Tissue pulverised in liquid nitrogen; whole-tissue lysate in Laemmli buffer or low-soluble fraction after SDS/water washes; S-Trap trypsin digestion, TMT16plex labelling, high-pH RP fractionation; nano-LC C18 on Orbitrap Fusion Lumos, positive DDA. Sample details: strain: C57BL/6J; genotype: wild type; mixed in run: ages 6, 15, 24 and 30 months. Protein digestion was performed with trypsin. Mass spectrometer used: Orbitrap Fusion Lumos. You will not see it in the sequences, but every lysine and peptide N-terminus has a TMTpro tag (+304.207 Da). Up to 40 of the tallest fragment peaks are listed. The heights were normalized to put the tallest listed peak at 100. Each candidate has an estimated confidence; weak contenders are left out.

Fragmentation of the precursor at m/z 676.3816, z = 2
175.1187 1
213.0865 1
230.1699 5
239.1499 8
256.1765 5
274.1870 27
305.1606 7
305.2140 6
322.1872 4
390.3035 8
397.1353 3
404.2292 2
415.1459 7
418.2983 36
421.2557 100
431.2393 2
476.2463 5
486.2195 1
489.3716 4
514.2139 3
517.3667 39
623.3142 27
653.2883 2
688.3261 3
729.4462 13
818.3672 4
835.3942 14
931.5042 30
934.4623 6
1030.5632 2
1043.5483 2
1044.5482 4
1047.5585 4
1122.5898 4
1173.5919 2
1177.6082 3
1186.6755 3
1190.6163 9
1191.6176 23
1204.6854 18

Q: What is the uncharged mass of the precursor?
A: The calculation (m/z − 1.00728) × 2 returns 1350.749 Da.

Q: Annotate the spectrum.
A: 322.19 -> y2 +RF | 421.26 -> y3 +V | 623.31 -> y5 +SD | 835.39 -> y7 +PD | 934.46 -> y8 +V | 418.30 -> b1 +L | 517.37 -> b2 +V | 729.45 -> b4 +PD | 931.50 -> b6 +SD | 1186.68 -> b8 +VR | 305.16 -> y2-NH3 | 404.23 -> y3-NH3 | 818.37 -> y7-NH3 | 390.30 -> a1 | 489.37 -> a2 | 213.09 -> int PD | 256.18 -> int VR | 415.15 -> int PDSD | 514.21 -> int PDSDV | 305.21 -> tag ion

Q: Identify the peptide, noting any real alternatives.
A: LVPDSDVRF (0.99)

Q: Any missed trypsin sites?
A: Uncut after R8; total 1.

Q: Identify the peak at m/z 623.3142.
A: m/z 623.3142 corresponds to y5, i.e. the last 5 residues (SDVRF), charge 1+.

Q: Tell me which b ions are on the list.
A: b1, b2, b4, b6 and b8.